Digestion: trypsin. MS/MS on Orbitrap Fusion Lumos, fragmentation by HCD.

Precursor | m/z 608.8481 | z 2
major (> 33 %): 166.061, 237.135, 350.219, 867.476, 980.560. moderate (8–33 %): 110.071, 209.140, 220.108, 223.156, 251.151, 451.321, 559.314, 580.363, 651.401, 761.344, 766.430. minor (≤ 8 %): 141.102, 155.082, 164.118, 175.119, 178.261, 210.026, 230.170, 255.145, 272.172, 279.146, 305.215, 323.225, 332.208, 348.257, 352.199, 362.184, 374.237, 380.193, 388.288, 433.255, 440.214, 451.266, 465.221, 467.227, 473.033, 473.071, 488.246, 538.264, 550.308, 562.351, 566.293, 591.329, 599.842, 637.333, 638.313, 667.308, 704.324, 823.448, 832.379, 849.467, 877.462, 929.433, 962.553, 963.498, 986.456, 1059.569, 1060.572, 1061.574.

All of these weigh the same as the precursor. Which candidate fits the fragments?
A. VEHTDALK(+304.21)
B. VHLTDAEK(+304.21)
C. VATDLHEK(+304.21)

The answer is B, VHLTDAEK(+304.21). Matching the b and y ions to the spectrum gives 3 for A, 12 for B and 4 for C.

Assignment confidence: 99%
Labelled peaks: 451.321 [y1] | 580.363 [y2] | 651.401 [y3] | 766.430 [y4] | 867.476 [y5] | 980.560 [y6] | 559.314 [y7++] | 237.135 [b2] | 350.219 [b3] | 451.266 [b4] | 566.293 [b5] | 637.333 [b6] | 562.351 [y2-H2O] | 849.467 [y5-H2O] | 962.553 [y6-H2O] | 550.308 [y7-H2O++] | 332.208 [b3-H2O] | 433.255 [b4-H2O] | 209.140 [a2] | 599.842 [parent-H2O++] | 223.156 [internal HL-CO] | 251.151 [internal HL] | 352.199 [internal HLT] | 467.227 [internal HLTD] | 110.071 [Imm-H] | 305.215 [cleaved tag]